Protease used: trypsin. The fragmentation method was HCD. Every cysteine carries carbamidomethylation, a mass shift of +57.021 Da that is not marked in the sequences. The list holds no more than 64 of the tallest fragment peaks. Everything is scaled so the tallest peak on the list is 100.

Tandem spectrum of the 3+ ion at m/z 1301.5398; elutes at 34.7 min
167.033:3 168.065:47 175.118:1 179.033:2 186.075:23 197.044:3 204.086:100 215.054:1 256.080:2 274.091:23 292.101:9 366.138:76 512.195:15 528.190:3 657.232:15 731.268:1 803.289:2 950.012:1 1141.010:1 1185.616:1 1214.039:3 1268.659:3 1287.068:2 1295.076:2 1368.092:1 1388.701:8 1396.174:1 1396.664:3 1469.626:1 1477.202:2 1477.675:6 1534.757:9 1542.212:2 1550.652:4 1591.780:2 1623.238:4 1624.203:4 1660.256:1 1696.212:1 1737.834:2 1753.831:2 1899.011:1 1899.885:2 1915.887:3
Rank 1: not identified
Observed mass: 3901.598 Da